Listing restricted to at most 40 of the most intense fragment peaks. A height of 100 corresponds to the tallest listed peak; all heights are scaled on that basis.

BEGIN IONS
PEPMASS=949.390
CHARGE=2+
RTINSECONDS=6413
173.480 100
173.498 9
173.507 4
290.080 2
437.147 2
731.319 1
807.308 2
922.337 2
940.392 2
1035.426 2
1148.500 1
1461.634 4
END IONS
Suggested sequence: QC[+58.0055]FPSELLDAC[+58.0055]TFHGN, 0.90
Intensity explained: 14% | Cleavages seen: 6 of 15 | Neutral mass: 1896.765 Da | Residues whose order the peaks leave open: Q1-C2, P4-E6, A10-N16
Peak assignments: 807.308 y7 | 922.337 y8 | 1035.426 y9 | 1148.500 y10 | 1461.634 y13 | 731.319 y13++ | 290.080 b2 | 437.147 b3 | 940.392 precursor-H2O++

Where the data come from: This sample is of Sus scrofa origin. Vocal fold dECM made by NaCl lysis, nuclease and isopropanol washes, then cryomilling. Lysates run as a single stacking gel band, reduced with DTT, alkylated with iodoacetic acid, trypsin digested. Nano-LC C18 3 h gradient, Orbitrap Fusion, HCD top speed. Experimental condition: material: vocal fold; treatment: native (not decellularized). Digestion enzyme: trypsin. Acquired on Orbitrap Fusion.